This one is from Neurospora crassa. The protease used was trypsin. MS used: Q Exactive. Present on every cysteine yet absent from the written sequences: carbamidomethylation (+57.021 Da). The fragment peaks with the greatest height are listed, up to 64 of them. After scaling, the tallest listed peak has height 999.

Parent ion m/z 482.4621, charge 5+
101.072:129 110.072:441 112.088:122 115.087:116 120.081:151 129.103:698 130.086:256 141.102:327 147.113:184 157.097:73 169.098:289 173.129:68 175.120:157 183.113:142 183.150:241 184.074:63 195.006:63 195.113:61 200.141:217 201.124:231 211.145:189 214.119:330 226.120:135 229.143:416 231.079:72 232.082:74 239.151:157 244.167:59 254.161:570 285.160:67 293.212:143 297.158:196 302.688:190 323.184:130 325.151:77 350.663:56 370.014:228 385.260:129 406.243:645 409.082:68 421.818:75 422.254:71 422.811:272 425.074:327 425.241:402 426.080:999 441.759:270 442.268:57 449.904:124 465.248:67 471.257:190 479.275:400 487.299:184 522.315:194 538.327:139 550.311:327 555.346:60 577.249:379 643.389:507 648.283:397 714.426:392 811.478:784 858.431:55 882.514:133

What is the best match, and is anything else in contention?
RPS(ph)VGAPLVDIQGGVAPAGVSRPK, 0.99

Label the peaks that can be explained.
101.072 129 imm Q
110.072 441 ?
112.088 122 imm R-NH3
115.087 116 ?
120.081 151 ?
129.103 698 y1-H2O
130.086 256 y1-NH3
141.102 327 ?
147.113 184 y1
157.097 73 ?
169.098 289 ?
173.129 68 ?
175.120 157 ?
183.113 142 ?
183.150 241 ?
184.074 63 ?
195.006 63 ?
195.113 61 ?
200.141 217 ?
201.124 231 ?
211.145 189 ?
214.119 330 internal-GGV
226.120 135 internal-GAP
229.143 416 ?
231.079 72 ?
232.082 74 ?
239.151 157 ?
244.167 59 y2
254.161 570 b2
285.160 67 ?
293.212 143 ?
297.158 196 internal-APAG
302.688 190 ?
323.184 130 b3-H3PO4
325.151 77 ?
350.663 56 ?
370.014 228 ?
385.260 129 ?
406.243 645 y8^2
409.082 68 ?
421.818 75 ?
422.254 71 b4-H3PO4
422.811 272 ?
425.074 327 ?
425.241 402 internal-PLVD
426.080 999 ?
441.759 270 y9^2
442.268 57 ?
449.904 124 ?
465.248 67 ?
471.257 190 ?
479.275 400 b5-H3PO4
487.299 184 y4
522.315 194 ?
538.327 139 internal-PLVDI
550.311 327 b6-H3PO4
555.346 60 ?
577.249 379 b5
643.389 507 y6
648.283 397 b6
714.426 392 y7
811.478 784 y8
858.431 55 b8
882.514 133 y9

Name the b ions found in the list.
b2, b5, b6 and b8.

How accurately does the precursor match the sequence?
Theoretical m/z 482.4620; mass error +0.2 ppm.

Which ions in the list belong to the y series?
y1, y2, y4, y6, y7, y8 and y9.